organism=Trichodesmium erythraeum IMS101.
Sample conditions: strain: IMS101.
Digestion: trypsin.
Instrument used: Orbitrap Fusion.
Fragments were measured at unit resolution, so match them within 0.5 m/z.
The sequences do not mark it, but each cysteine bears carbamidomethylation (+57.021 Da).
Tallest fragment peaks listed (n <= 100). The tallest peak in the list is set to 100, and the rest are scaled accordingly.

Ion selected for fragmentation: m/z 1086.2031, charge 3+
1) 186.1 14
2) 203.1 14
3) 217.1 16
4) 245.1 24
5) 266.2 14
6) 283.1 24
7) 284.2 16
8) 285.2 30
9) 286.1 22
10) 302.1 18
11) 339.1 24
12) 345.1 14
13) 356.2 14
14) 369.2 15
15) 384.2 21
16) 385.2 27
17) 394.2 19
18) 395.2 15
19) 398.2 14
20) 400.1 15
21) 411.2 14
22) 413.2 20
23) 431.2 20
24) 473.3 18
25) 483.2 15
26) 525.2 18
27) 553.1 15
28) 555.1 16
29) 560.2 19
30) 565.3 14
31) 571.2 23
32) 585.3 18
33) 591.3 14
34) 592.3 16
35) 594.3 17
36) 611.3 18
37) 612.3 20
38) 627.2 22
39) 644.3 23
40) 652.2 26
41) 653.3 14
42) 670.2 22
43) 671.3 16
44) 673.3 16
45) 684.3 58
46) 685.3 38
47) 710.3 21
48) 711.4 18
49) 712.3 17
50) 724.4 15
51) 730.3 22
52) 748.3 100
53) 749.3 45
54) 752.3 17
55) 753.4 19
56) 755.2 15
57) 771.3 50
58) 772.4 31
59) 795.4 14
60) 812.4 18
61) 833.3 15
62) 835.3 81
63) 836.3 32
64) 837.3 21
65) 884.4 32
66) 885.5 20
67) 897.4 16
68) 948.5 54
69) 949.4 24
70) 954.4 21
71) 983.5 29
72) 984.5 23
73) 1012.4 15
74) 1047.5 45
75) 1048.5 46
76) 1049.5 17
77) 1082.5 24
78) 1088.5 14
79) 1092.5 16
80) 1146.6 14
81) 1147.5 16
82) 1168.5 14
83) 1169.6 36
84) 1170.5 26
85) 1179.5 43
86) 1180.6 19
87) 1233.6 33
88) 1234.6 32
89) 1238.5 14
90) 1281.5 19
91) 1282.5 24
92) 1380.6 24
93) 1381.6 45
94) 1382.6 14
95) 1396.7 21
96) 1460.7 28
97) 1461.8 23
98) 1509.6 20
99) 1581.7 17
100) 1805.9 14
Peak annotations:
203.1 y3 2+
748.3 y6
835.3 y7
948.5 y8
1047.5 y9
1146.6 y10
1233.6 y11
302.1 b3
571.2 b6
670.2 b7
1168.5 b11
1281.5 b12
1380.6 b13
1509.6 b14
1012.4 b19 2+
730.3 y6-H2O
749.3 y6 M+1
836.3 y7 M+1
949.4 y8 M+1
1234.6 y11 M+1
Sequence: VSDGPDVVFHDLVEATENVSVVISPM[+15.9949]VEEK (0.99)
Formula: C142H226N34O51S
Theoretical neutral mass: 3255.5857 Da
Mass error: +0.5 ppm
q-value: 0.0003
Protein: Photosystem II oxygen evolving complex protein PsbP (Tery_0164, Q11A16)
Organism: Trichodesmium erythraeum
Precursor neutral mass: 3255.587 Da